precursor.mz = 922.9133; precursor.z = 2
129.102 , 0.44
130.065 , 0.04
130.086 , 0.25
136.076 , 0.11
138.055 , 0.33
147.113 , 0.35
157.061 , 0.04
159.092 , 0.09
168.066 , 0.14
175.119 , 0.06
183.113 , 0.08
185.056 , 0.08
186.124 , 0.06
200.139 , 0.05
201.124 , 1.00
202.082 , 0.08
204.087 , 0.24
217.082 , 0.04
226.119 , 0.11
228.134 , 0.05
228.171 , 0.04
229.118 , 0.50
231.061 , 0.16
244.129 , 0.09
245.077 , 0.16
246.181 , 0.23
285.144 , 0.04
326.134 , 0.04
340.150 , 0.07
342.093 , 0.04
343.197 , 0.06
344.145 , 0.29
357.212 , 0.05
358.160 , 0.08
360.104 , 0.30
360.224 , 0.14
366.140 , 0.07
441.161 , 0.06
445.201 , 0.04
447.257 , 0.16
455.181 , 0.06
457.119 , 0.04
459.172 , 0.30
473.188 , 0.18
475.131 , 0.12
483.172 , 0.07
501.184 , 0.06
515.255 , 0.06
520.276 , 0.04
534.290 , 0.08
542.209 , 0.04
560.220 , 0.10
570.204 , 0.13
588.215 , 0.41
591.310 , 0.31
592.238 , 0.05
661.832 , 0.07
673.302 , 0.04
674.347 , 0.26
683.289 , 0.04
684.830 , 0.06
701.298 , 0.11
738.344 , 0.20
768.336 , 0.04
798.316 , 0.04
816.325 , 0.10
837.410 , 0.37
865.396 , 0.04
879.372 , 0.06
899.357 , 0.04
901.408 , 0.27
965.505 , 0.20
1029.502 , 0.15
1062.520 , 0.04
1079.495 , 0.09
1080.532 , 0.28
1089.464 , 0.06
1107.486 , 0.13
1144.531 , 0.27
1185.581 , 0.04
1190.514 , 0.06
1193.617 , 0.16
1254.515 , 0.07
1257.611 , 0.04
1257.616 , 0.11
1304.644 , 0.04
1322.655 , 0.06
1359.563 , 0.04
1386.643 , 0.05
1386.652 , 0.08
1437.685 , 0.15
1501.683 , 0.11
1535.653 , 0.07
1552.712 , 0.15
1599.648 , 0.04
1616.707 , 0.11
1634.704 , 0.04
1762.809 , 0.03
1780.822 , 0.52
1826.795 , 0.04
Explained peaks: 147.113 = y(1), 246.181 = y(2), 360.224 = y(3), 447.257 = y(4), 534.290 = y(5), 591.310 = y(6), 738.344 = y(7), 901.408 = y(8), 1029.502 = y(9), 515.255 = y(9)²⁺, 1144.531 = y(10), 1257.616 = y(11), 1386.652 = y(12), 1501.683 = y(13), 1616.707 = y(14), 865.396 = y(15)²⁺, 229.118 = b(2), 344.145 = b(3), 459.172 = b(4), 588.215 = b(5), 701.298 = b(6), 816.325 = b(7), 1107.486 = b(9), 1254.515 = b(10), 1599.648 = b(14), 129.102 = y(1)-H2O, 130.086 = y(1)-NH3, 228.171 = y(2)-H2O, 343.197 = y(3)-NH3, 674.347 = y(7)-CH4SO, 837.410 = y(8)-CH4SO, 965.505 = y(9)-CH4SO, 1080.532 = y(10)-CH4SO, 1193.617 = y(11)-CH4SO, 1322.655 = y(12)-CH4SO, 684.830 = y(12)-H2O²⁺, 1437.685 = y(13)-CH4SO, 1552.712 = y(14)-CH4SO, 326.134 = b(3)-H2O, 441.161 = b(4)-H2O, 570.204 = b(5)-H2O, 683.289 = b(6)-H2O, 798.316 = b(7)-H2O, 1089.464 = b(9)-H2O, 1190.514 = b(10)-CH4SO, 1535.653 = b(14)-CH4SO, 201.124 = a(2), 560.220 = a(5), 673.302 = a(6), 1079.495 = a(9), 202.082 = internal SN, 217.082 = internal DE-CO, 231.061 = internal DD, 244.129 = internal DK, 245.077 = internal DE, 340.150 = internal DEL-H2O, 342.093 = internal DDE-H2O, 357.212 = internal LDK, 358.160 = internal DEL, 360.104 = internal DDE, 473.188 = internal LDDE, 520.276 = internal LDKY, 136.076 = imm. Y
Top candidate: DLDDELDKYM(+15.99)GSSNVK - high
Modifications: oxidation on M10 | Chemical formula: C76H121N19O32S | Calculated monoisotopic mass: 1843.8146 Da | Mass error: -1.4 ppm | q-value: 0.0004 | Protein: FoP domain-containing protein, putative (PF3D7_0519700, C0H4F1) | Protein positions: 147-162 | Protein's organism: Plasmodium falciparum | Measured neutral mass: 1843.812 Da

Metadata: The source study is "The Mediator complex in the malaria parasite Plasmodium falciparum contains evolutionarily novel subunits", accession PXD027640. Sample from Plasmodium falciparum 3D7. The sample: strain: 3D7; genotype: PfMed31 HA-tagged; treatment: bait: PfMed31-HA. The digesting enzyme was trypsin. Acquisition instrument: Q Exactive.